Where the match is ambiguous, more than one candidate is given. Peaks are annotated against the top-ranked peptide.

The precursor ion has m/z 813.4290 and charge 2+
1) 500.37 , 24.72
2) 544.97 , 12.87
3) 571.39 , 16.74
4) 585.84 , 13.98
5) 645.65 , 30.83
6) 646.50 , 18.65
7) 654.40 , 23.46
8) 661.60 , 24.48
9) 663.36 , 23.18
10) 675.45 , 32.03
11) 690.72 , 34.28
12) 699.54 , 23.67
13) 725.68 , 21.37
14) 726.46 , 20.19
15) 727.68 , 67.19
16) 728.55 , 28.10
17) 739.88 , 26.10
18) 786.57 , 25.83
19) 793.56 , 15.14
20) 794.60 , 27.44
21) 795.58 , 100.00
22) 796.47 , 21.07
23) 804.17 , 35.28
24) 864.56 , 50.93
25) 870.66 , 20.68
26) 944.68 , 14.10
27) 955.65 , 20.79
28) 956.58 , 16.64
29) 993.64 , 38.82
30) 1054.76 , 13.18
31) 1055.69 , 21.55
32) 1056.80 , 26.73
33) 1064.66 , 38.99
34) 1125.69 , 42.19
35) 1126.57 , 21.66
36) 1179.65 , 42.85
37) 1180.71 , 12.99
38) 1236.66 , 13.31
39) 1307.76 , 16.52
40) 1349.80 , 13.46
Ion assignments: y4-NH3 500.37, y11++ 654.40, y6 793.56, precursor-H2O++ 804.17, y7 864.56, y8 993.64, y9 1064.66, y10 1179.65, y10 M+1 1180.71, y11 1307.76
Sequences that fit:
1) GNFQDAEAFELLK[+8.0142]K[+8.0142] (99%)
PTMs: a heavy SILAC label on K13 and a heavy SILAC label on K14 | Calculated monoisotopic mass: 1624.8432 Da | Bonds covered: 6 of 13 | Protein: Peptidase M16 family protein (NWMN_1188, A0A0H3K8A8) | Residues: 348-361 | Protein's organism: Staphylococcus aureus

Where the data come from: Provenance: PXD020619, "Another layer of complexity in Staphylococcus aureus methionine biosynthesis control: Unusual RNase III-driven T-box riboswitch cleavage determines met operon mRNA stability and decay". Taxon: Staphylococcus aureus subsp. aureus str. Newman. Experimental condition: strain: Newman; material: cells; medium: chemically defined medium without methionine; treatment: methionine addition after methionine deprivation; dose: 10 mM methionine. The sample was digested using trypsin. Expect fragment mass errors of up to 0.5 m/z.